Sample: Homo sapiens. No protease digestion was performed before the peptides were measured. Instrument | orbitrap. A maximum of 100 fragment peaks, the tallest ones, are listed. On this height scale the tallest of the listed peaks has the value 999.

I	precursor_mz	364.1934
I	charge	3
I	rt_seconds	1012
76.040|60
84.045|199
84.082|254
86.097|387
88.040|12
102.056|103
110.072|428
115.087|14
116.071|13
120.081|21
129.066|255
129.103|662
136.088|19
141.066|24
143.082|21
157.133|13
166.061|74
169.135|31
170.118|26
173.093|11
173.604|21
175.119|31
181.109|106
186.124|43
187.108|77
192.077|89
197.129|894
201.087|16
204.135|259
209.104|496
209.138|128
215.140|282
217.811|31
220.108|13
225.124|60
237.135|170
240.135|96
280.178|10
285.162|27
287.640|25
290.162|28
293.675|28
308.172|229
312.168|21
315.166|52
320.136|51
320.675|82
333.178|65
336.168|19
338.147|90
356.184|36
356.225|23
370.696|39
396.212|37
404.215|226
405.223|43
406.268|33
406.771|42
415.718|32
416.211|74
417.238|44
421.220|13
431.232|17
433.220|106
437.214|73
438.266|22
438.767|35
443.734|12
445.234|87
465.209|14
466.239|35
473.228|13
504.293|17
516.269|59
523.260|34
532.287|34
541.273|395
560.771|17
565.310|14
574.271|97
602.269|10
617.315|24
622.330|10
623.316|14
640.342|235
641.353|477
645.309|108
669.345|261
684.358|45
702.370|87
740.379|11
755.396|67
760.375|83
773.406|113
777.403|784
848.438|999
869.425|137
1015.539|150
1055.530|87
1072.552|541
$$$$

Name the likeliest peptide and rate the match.
EIAHVHAEKG
Conf.: 0.99

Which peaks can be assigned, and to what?
| m/z | ion |
|---|---|
| 848.438 | y8 |
| 777.403 | y7 |
| 209.104 | int(AH) |
| 110.072 | immonium H |
| 541.273 | y5 |
| 86.097 | immonium L/I |
| 215.140 | a2 |
| 669.345 | b6-H2O |
| 204.135 | y2 |
| 84.082 | immonium K-NH3 |
| 640.342 | y6 |
| 308.172 | int(AHV) |
| 404.215 | y4 |
| 84.045 | immonium E-H2O |
| 237.135 | int(HV) |
| 1015.539 | b9 |
| 869.425 | b8-H2O |
| 209.138 | int(HV-CO) |
| 181.109 | int(AH-CO) |
| 433.220 | b4-H2O |
| 102.056 | a1 |
| 338.147 | int(HAE) |
| 445.234 | int(AHVH) |
| 760.375 | y7-NH3 |
| 320.675 | y6++ |
| 187.108 | y2-NH3 |
| 416.211 | y8-NH3++ |
| 437.214 | int(VHAE) |
| 333.178 | y3 |
| 225.124 | b2-H2O |
| 76.040 | y1 |
| 315.166 | y3-H2O |
| 320.136 | int(HAE-H2O) |
| 186.124 | y2-H2O |
| 370.696 | b7-H2O++ |
| 466.239 | int(HAEK) |
| 532.287 | b5-H2O |
| 523.260 | y5-H2O |
| 415.718 | y8-H2O++ |
| 201.087 | int(AE) |
| 623.316 | y6-NH3 |
| 173.093 | int(AE-CO) |
| 740.379 | b7-H2O |
| 622.330 | y6-H2O |

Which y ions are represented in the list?
y1, y2, y3, y4, y5, y6, y7 and y8.

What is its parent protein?
Armadillo-like helical domain-containing protein 4 (ARMH4, Q86TY3), residues 36 to 45.

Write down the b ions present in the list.
b9.